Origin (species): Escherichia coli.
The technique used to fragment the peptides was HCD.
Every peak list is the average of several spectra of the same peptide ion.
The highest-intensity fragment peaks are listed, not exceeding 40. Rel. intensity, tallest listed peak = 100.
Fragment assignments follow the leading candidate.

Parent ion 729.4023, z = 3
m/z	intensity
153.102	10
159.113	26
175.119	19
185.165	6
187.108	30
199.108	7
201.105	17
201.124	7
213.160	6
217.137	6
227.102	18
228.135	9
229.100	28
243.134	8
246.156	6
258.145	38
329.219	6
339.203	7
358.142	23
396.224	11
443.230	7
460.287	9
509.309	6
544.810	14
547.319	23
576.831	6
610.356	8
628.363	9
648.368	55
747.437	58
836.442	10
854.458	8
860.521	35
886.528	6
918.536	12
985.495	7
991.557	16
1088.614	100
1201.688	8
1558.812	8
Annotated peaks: a2 at 159.11; y1 at 175.12; IV-CO internal at 185.17; b2 at 187.11; TP internal at 199.11; PM-CO internal at 201.11; VT internal at 201.12; IV internal at 213.16; PE internal at 227.10; AVG internal at 228.14; PM internal at 229.10; y2 at 246.16; b3 at 258.15; b4-H2O at 339.20; PEM internal at 358.14; b5-H2O at 396.22; y4 at 460.29; b6-H2O at 509.31; y10++ at 544.81; y5 at 547.32; b7-H2O at 610.36; b7 at 628.36; y6 at 648.37; y7 at 747.44; b9 at 854.46; y8 at 860.52; b10 at 985.50; y9 at 991.56; y10 at 1088.61; y11 at 1201.69
Candidate peptides:
#1 SVAVGLTPEMLPMIVTSTLAR: confident, 99%
Modified residues: none
Theoretical neutral mass: 2185.1850 Da
Intensity explained: 89%
Bond coverage: 14 of 20
Protein: Magnesium-transporting ATPase, P-type 1 (mgtA, P0ABB8)
Position in protein: 323-343